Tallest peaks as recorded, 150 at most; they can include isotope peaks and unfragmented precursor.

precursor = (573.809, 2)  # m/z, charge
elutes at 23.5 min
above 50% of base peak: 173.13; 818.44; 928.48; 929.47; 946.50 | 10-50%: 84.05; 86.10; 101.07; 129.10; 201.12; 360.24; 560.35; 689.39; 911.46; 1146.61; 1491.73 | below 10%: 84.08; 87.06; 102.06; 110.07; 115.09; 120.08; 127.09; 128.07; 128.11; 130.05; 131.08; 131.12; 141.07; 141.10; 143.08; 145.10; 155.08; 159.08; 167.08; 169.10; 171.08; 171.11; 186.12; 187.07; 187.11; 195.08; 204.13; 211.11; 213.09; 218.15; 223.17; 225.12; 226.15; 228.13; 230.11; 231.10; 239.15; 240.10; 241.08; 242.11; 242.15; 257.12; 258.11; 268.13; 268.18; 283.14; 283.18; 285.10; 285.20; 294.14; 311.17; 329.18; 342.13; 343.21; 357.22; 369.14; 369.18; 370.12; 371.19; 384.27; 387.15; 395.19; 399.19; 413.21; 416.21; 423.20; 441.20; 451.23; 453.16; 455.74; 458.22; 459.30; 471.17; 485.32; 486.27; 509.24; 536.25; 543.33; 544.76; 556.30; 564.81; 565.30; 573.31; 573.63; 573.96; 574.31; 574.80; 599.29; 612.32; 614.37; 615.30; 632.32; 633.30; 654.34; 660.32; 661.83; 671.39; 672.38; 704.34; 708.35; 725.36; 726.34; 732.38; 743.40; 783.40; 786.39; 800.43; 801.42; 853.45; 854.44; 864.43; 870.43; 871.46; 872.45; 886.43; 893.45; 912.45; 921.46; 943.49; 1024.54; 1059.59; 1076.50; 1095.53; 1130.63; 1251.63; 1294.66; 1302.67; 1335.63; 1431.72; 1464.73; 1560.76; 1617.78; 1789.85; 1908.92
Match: SLQEETVRKG - very strong
Modified residues: none
Elemental formula: C47H83N15O18
Calculated monoisotopic mass: 1145.6041 Da
Matched intensity: 70%
Protein: Collagen alpha-2(I) chain (COL1A2, P08123)
Residues: 24-33
Annotation:
84.05: imm. E-H2O
84.08: imm. K-NH3
86.10: imm. L/I
101.07: imm. Q
102.06: imm. E
173.13: a(2)
186.12: y(2)-H2O
187.11: y(2)-NH3
201.12: b(2)
204.13: y(2)
213.09: int. ET-H2O
230.11: int. QE-CO
231.10: int. ET
240.10: int. QE-H2O
242.15: int. LQ
258.11: int. QE
285.20: int. RK
311.17: b(3)-H2O
329.18: b(3)
343.21: y(3)-NH3
357.22: int. TVR
360.24: y(3)
369.14: int. QEE-H2O
371.19: int. LQE
384.27: int. VRK
387.15: int. QEE
441.20: b(4)-NH3
458.22: b(4)
459.30: y(4)
485.32: int. TVRK
486.27: int. ETVR
560.35: y(5)
564.81: p-H2O++
565.30: p-NH3++
671.39: y(6)-H2O
689.39: y(6)
800.43: y(7)-H2O
801.42: y(7)-NH3
818.44: y(7)
928.48: y(8)-H2O
929.47: y(8)-NH3
943.49: b(8)
946.50: y(8)
1146.61: p

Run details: Taxonomy: Homo sapiens. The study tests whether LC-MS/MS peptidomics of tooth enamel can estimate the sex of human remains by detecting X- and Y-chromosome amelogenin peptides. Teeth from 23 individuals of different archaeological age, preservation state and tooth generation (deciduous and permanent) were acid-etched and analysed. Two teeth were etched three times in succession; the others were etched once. Sample conditions: material: tooth enamel (archaeological remains). The peptides went into the measurement without being digested by a protease. Spectrometer: Q Exactive.